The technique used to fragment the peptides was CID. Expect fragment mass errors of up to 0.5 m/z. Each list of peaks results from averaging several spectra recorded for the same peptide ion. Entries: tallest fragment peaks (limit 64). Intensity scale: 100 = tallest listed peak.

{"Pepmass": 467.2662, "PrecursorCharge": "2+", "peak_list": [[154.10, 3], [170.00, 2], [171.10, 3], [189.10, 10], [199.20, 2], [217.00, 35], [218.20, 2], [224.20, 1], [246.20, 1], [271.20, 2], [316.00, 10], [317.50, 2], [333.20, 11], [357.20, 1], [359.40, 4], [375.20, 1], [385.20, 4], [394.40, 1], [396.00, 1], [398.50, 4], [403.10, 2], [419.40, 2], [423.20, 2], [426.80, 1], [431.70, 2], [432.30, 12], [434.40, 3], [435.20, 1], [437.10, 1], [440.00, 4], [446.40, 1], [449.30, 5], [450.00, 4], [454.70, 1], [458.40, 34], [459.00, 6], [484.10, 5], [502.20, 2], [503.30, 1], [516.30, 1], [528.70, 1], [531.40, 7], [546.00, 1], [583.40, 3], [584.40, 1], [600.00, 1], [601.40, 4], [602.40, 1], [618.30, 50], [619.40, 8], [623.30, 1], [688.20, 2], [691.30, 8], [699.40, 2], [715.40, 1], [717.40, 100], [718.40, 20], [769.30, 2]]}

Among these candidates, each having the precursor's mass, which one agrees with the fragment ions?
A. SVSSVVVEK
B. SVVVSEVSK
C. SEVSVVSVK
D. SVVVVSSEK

Which one? C, SEVSVVSVK. Tally of matched b and y ions: 1 for A, 3 for B, 13 for C and 3 for D.

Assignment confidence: 0.99
Ion assignments:
333.20 → y3
432.30 → y4
531.40 → y5
618.30 → y6
717.40 → y7
359.40 → y7++
217.00 → b2
316.00 → b3
403.10 → b4
688.20 → b7
199.20 → b2-H2O
385.20 → b4-H2O
484.10 → b5-H2O
583.40 → b6-H2O
189.10 → a2
458.40 → parent-H2O++
584.40 → b6-H2O M+1
619.40 → y6 M+1
718.40 → y7 M+1